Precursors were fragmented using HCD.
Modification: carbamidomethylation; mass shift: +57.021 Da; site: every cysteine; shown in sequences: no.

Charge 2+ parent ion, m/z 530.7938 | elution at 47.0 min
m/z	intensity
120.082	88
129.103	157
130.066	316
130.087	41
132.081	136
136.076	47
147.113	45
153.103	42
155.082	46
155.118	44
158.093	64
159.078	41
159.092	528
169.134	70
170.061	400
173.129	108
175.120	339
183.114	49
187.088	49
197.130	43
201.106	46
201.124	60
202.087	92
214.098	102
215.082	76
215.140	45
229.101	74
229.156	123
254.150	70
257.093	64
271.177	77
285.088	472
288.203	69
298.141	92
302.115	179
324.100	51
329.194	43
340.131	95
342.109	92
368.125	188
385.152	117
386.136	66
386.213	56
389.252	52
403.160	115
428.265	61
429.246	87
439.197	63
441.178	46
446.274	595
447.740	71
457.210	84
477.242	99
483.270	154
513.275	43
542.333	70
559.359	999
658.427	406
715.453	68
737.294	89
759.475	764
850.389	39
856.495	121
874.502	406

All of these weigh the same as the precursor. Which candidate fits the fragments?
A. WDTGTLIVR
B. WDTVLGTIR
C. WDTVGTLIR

WDTVLGTIR, labeled B.

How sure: 0.99
Fragment matches: [(158.093, "y_1-NH3"), (159.078, "internal-GT"), (159.092, "immonium W"), (173.129, "internal-TV-CO"), (175.120, "y_1"), (183.114, "internal-TV-H2O"), (197.130, "internal-TI-H2O"), (201.124, "internal-TV"), (215.140, "internal-TI"), (271.177, "y_2-NH3"), (288.203, "y_2"), (302.115, "b_2"), (385.152, "b_3-H2O"), (389.252, "y_3"), (403.160, "b_3"), (428.265, "y_4-H2O"), (429.246, "y_4-NH3"), (446.274, "y_4"), (542.333, "y_5-NH3"), (559.359, "y_5"), (658.427, "y_6"), (759.475, "y_7"), (856.495, "y_8-H2O"), (874.502, "y_8")]